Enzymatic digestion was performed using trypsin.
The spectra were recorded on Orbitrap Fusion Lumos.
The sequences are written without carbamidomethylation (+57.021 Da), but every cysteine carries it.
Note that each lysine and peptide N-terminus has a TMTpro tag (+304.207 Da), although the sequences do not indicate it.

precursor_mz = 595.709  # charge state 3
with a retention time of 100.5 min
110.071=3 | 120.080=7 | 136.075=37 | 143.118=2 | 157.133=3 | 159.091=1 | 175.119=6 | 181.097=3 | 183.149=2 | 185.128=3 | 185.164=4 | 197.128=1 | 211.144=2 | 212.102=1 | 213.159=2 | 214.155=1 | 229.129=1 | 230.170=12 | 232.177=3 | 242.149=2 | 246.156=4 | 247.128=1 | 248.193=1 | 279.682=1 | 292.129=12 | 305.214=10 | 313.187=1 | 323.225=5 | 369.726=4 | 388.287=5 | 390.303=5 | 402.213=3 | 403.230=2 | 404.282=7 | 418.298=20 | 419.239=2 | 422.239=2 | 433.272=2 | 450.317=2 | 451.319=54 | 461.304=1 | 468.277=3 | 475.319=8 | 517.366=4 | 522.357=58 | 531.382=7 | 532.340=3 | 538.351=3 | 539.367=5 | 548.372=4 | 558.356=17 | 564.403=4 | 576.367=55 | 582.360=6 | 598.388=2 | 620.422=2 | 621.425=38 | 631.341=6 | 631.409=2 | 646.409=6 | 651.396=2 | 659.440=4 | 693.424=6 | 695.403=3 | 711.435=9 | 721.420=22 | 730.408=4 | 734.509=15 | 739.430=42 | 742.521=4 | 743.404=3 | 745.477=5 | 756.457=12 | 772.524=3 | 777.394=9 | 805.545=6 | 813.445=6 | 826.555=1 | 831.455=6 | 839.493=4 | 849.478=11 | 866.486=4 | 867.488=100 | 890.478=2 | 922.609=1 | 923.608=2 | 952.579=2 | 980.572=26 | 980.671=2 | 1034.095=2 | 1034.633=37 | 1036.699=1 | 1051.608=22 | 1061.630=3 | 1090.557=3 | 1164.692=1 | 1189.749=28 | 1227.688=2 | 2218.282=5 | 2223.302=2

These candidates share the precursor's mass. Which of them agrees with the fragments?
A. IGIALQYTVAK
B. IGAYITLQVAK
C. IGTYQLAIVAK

C
Matching b and y ions: 8 for A, 6 for B and 13 for C.

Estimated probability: 0.99
Annotated peaks: Y immonium 136.075, int LA-CO 157.133, int LA 185.128, int IV-CO 185.164, int IV 213.159, int QL-CO 214.155, int QL 242.149, int YQ 292.129, tag ion 305.214, int QLA 313.187, a1 390.303, b1 418.298, y1 451.319, b2 475.319, y2 522.357, a3 548.372, b3-H2O 558.356, b3 576.367, y3 621.425, a4 711.435, b4-H2O 721.420, y4 734.509, b4 739.430, y5 805.545, a5 839.493, b5-H2O 849.478, b5 867.488, a6 952.579, b6 980.572, b7 1051.608, b8 1164.692